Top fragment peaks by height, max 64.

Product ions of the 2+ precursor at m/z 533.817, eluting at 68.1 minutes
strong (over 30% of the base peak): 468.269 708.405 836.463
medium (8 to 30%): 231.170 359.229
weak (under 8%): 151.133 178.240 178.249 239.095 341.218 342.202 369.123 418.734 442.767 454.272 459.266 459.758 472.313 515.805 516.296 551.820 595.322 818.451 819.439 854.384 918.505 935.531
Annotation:
| m/z | ion |
|---|---|
| 231.17 | y2 +VL |
| 359.23 | y3 +Q |
| 472.31 | y4 +L |
| 595.32 | b5 |
| 708.41 | b6 +L |
| 836.46 | b7 +Q |
| 935.53 | b8 +V |
| 341.22 | y3-H2O |
| 342.20 | y3-NH3 |
| 818.45 | b7-H2O |
| 819.44 | b7-NH3 |
| 918.51 | b8-NH3 |
Suggested sequence: QPQQLLQVL, 0.50; or SHKEILQVI, 0.45
More than one sequence is compatible with the scan.

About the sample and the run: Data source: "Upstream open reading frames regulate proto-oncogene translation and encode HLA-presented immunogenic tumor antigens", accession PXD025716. In terms of species, the sample is from Homo sapiens. Sample conditions: material: CD34-enriched hematopoietic progenitor cells from mobilized blood; clinical group: benign (no hematological malignancy); extract: HLA class I peptides (W6/32 immunoaffinity); method: nano-LC-MS/MS, Orbitrap Fusion Lumos, CID, positive. No protease was added before measurement. Precursor fragmentation: CID.